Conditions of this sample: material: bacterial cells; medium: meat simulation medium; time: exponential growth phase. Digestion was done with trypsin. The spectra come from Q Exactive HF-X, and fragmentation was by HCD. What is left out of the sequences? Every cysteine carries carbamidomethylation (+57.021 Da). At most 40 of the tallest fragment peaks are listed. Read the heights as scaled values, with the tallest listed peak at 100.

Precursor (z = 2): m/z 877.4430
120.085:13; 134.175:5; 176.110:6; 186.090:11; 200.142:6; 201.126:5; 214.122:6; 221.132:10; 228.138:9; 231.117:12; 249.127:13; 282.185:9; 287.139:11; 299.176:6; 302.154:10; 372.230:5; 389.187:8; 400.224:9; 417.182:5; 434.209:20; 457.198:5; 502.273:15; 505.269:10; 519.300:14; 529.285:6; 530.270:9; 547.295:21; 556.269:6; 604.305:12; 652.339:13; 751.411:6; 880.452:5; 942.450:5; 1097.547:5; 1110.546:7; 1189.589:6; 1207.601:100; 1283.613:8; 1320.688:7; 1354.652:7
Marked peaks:
m/z 1207.60: y11
m/z 547.30: b5
m/z 434.21: b4
m/z 519.30: a5
m/z 120.09: imm F
m/z 249.13: b2
m/z 652.34: y6
m/z 604.31: y11²⁺
m/z 231.12: b2-H2O
m/z 287.14: internal-TAN
m/z 186.09: internal-AN
m/z 302.15: b3-H2O
m/z 505.27: y5
m/z 221.13: a2
m/z 400.22: y4-H2O
m/z 530.27: b5-NH3
m/z 228.14: internal-NL
m/z 1320.69: y12
m/z 1110.55: y10
m/z 1189.59: y11-H2O
m/z 299.18: internal-ANL
m/z 200.14: internal-NL-CO
m/z 556.27: internal-PTEEV
m/z 529.29: b5-H2O
m/z 751.41: y7
m/z 880.45: y8
m/z 457.20: internal-PTEE
m/z 417.18: b4-NH3
Possible peptides:
1. FTANLPTEEVFSAAEK	good
Chemical formula: C79H120N18O27
Calculated mass: 1752.8570 Da
Share of listed intensity explained: 81%
Backbone bonds with an ion: 8 of 15